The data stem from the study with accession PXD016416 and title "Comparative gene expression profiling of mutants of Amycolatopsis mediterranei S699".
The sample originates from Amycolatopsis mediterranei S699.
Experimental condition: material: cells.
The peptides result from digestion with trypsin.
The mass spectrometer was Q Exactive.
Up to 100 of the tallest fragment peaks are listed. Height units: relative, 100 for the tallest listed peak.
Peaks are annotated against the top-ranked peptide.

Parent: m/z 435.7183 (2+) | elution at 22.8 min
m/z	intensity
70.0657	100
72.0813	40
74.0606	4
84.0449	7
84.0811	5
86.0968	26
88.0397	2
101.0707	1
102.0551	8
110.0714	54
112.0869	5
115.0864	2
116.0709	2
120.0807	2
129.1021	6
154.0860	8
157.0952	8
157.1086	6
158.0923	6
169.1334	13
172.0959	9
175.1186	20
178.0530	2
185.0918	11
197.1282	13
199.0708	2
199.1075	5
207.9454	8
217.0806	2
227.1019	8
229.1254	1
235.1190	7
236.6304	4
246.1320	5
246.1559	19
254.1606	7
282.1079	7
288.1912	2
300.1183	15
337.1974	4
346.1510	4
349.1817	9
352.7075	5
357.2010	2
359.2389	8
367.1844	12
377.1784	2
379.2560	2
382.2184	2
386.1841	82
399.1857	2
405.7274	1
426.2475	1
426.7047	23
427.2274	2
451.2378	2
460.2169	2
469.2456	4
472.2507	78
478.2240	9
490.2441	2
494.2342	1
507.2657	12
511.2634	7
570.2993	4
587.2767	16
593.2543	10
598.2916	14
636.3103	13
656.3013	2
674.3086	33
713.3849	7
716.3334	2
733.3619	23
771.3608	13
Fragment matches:
y1+ +R: 175.1186
y2+ +A: 246.1559
y4+ +PE: 472.2507
y4++: 236.6304
y5+ +D: 587.2767
y6+ +S: 674.3086
y7+ +P: 771.3608
y7++: 386.1841
b2+ +VP: 197.1282
b4+ +SD: 399.1857
y1-H2O+: 157.1086
y1-NH3+: 158.0923
y6-H2O+: 656.3013
y7-H2O++: 377.1784
b5-H2O+: 478.2240
a2+: 169.1334
int. PS-CO: 157.0952
int. PS: 185.0918
int. PE-CO: 199.1075
int. PE: 227.1019
int. PSD-H2O: 282.1079
int. PSD: 300.1183
immonium P: 70.0657
immonium V: 72.0813
immonium E-H2O: 84.0449
immonium D: 88.0397
immonium E: 102.0551
immonium R-NH3: 112.0869
First choice: VPSDPEAR, 0.99
Formula: C36H59N11O14
Calculated mass: 869.4243 Da
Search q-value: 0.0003
Protein: F420-0--gamma-glutamyl ligase (RAM_05200, A0A9R0NS18)
Location: 63-70
Taxon: Amycolatopsis mediterranei
Residues whose order the peaks leave open: P5-E6
Further peaks fit a co-eluting peptide: RPQSELDESSR (3+, m/z 435.21): b2+ 254.1606, y3+ 349.1817, b3+ 382.2184, y5+ 593.2543, b5+ 598.2916